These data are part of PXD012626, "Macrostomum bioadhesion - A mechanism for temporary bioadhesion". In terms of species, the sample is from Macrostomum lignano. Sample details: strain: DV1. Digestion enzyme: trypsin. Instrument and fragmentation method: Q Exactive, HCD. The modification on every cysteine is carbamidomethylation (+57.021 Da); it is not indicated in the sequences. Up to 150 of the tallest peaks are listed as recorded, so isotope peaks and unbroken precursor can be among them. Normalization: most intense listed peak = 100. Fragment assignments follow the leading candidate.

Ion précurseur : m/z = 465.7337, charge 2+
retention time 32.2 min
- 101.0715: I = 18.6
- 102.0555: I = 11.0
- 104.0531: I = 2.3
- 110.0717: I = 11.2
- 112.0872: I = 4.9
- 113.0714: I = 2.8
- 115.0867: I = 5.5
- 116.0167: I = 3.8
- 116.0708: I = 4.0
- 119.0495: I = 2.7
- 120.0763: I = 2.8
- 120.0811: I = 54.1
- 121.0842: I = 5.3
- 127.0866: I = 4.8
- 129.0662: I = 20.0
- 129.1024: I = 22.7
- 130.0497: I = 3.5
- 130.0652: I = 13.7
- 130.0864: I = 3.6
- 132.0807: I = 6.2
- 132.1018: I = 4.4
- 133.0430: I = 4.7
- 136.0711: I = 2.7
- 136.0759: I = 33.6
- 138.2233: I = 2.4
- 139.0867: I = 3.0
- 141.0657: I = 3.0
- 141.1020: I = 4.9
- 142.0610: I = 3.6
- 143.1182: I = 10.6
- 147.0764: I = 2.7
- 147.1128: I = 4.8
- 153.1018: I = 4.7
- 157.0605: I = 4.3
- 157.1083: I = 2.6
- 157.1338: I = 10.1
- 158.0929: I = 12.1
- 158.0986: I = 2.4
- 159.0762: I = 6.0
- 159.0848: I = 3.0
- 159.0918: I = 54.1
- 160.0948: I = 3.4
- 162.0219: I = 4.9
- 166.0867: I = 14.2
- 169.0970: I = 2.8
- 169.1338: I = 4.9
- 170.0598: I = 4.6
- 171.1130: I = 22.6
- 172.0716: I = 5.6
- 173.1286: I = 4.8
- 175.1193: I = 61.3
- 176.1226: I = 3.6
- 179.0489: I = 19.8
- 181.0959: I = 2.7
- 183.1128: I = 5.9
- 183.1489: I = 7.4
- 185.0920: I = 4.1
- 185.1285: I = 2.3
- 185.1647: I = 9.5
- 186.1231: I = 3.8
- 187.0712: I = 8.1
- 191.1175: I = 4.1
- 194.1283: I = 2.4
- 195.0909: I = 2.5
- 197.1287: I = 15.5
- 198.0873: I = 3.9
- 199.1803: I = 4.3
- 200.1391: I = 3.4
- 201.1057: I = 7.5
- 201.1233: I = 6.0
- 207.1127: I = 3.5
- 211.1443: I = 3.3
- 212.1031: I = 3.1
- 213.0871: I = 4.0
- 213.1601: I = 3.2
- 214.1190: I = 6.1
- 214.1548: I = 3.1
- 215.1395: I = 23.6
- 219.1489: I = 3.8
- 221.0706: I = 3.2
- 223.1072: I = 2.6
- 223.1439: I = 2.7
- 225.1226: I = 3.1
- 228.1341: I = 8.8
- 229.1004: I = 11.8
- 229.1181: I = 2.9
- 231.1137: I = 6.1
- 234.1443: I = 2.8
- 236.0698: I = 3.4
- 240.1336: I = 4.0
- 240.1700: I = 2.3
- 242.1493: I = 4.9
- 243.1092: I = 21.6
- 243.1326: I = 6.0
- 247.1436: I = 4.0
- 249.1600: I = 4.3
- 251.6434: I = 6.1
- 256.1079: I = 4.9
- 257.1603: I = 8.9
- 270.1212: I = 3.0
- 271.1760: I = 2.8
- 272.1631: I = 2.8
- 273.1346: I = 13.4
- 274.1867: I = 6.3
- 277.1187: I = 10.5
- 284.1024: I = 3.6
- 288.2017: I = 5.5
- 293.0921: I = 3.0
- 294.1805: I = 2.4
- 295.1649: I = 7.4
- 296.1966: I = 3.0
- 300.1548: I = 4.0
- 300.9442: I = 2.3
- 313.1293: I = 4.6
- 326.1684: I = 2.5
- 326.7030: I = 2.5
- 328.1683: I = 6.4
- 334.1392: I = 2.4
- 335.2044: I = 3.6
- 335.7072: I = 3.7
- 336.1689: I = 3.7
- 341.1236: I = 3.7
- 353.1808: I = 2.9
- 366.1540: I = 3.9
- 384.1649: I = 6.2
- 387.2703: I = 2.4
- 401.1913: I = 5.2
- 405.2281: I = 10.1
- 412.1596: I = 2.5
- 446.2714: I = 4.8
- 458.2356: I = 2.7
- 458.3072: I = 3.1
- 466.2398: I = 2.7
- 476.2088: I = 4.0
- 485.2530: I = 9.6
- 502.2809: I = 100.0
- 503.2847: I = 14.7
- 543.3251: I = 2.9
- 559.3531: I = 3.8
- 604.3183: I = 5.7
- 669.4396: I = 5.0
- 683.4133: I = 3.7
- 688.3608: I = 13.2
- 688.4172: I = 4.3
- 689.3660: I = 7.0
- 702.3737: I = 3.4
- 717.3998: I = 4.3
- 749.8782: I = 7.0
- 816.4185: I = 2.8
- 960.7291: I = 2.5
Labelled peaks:
* 101.07 = a2
* 104.05 = imm M
* 112.09 = imm R-NH3
* 129.07 = b2
* 157.11 = y1-H2O
* 158.09 = y1-NH3
* 159.09 = imm W
* 160.09 = imm W 13C
* 175.12 = y1
* 176.12 = y1 13C
* 243.11 = b3
* 243.13 = y4-NH3++
* 251.64 = y4++
* 257.16 = y2-NH3
* 274.19 = y2
* 328.17 = PMV internal
* 336.17 = y5-NH3++
* 405.23 = y3
* 412.16 = b4-NH3
* 485.25 = y4-NH3
* 502.28 = y4
* 503.28 = y4 13C
* 688.36 = y5
* 689.37 = y5 13C
Best candidate: AGNWPMVR [99%]
PTMs: none | Theoretical neutral mass: 929.4542 Da | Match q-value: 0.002 | Neutral mass: 929.453 Da | Order taken from the database: A1-G2